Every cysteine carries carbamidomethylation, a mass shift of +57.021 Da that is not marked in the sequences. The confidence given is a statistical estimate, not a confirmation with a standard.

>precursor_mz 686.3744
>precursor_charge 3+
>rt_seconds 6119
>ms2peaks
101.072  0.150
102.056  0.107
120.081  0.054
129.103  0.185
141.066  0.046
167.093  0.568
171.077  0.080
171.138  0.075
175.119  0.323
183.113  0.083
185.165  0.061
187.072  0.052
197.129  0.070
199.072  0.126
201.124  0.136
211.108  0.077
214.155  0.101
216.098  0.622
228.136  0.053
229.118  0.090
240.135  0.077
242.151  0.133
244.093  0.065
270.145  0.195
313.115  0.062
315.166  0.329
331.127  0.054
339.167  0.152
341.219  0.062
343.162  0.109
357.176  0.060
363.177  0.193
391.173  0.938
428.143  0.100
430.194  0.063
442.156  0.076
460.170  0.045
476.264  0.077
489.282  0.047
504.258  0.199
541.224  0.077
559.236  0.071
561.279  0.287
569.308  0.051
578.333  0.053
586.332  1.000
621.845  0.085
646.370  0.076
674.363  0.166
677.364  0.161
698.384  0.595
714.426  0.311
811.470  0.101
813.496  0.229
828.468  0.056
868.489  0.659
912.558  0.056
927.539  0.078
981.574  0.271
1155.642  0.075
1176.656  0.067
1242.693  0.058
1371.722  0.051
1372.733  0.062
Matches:
1) KWTGLACLRAAVGSSPNIR, probability 60%
Fragment annotation:
175.119  y1
357.176  y7-NH3²⁺
569.308  b5-NH3
586.332  b5

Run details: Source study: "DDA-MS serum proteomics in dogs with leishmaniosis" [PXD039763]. Organism(s): Canis lupus familiaris. The sample: material: serum; extract: SCX elution 100 mM NH4HCO3. Protein cleavage by trypsin. MS/MS acquired on Q Exactive.